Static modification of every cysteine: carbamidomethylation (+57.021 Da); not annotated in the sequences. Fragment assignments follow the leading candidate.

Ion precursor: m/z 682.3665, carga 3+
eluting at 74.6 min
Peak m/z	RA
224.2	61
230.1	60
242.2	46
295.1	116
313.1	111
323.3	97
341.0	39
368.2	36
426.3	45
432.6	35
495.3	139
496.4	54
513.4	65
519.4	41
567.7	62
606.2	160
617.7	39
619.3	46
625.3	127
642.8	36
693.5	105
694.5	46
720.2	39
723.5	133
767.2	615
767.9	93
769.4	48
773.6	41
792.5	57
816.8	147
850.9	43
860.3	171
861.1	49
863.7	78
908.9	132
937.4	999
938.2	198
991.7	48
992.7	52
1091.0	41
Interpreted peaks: {"937.4": "y18++", "767.2": "y14++", "860.3": "y16++", "606.2": "y17+++ or y5+", "816.8": "y15++", "495.3": "b6-H2O+", "723.5": "y13++", "908.9": "y17++", "625.3": "y18+++", "693.5": "y6+", "863.7": "y8+", "513.4": "b6+", "230.1": "b3+", "792.5": "y7+", "991.7": "y9+", "694.5": "y6+ M+1", "519.4": "y4+"}
Peptide call: TAGPSVSELIVQAVSSSKER
Estimated confidence: 99%
Precursor error: -1.2 ppm
Intensity explained: 69%
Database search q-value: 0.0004
From protein: H1.1 linker histone, cluster member (H1-1, A0AC11D1V3)
Species: Ovis aries

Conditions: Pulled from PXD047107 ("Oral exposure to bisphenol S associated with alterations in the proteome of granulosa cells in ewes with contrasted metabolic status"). The analysed material came from Ovis aries. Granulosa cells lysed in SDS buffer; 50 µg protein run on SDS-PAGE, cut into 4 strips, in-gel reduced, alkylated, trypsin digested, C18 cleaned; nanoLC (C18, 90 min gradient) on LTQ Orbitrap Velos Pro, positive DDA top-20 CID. Conditions of this sample: strain: Ile-de-France; material: granulosa cells from preovulatory follicles; fraction: gel band 3. enzyme=trypsin. MS/MS acquired on LTQ Orbitrap Velos. Fragments were measured at unit resolution, so match them within 0.5 m/z.